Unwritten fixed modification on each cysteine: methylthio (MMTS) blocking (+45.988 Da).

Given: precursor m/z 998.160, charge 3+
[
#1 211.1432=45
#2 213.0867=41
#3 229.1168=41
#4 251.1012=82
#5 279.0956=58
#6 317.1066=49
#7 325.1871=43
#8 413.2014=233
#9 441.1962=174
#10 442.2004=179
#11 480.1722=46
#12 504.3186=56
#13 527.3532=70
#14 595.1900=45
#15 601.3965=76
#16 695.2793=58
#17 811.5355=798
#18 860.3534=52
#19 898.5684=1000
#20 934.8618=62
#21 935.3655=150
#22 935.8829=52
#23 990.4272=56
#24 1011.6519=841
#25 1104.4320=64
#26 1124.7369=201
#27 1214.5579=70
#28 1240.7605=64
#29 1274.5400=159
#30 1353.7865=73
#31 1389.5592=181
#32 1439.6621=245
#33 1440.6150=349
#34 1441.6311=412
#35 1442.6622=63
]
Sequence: KKDEDEDEDGIDYSNDILSPLSLLLR (0.90)
Modified residues: none
Calculated monoisotopic mass: 2991.4561 Da
Matched intensity: 63%
Bond coverage: 10 of 25
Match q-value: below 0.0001
Protein: AP-1 complex subunit gamma-1 (APL4, Q12028)
Residues: 214-239
Taxon: Saccharomyces cerevisiae
Observed mass: 2991.458 Da
What each peak is:
[
#1 211.1432=45 "internal PL"
#2 213.0867=41 "?"
#3 229.1168=41 "internal ID"
#4 251.1012=82 "internal YS"
#5 279.0956=58 "internal DY"
#6 317.1066=49 "internal SND"
#7 325.1871=43 "?"
#8 413.2014=233 "?"
#9 441.1962=174 "?"
#10 442.2004=179 "?"
#11 480.1722=46 "internal DYSN"
#12 504.3186=56 "?"
#13 527.3532=70 "?"
#14 595.1900=45 "?"
#15 601.3965=76 "y5"
#16 695.2793=58 "b12++"
#17 811.5355=798 "y7"
#18 860.3534=52 "b7"
#19 898.5684=1000 "y8"
#20 934.8618=62 "b16++"
#21 935.3655=150 "?"
#22 935.8829=52 "?"
#23 990.4272=56 "?"
#24 1011.6519=841 "y9"
#25 1104.4320=64 "b9"
#26 1124.7369=201 "y10"
#27 1214.5579=70 "?"
#28 1240.7605=64 "?"
#29 1274.5400=159 "b11"
#30 1353.7865=73 "y12"
#31 1389.5592=181 "b12"
#32 1439.6621=245 "?"
#33 1440.6150=349 "?"
#34 1441.6311=412 "?"
#35 1442.6622=63 "?"
]

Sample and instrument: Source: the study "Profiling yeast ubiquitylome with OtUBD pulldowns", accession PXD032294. Sample species: Saccharomyces cerevisiae. Experimental condition: material: whole cell lysate, affinity pulldown eluate; medium: YPD; time: mid-exponential phase. Peptides were generated by digestion with trypsin. Source instrument: Q Exactive.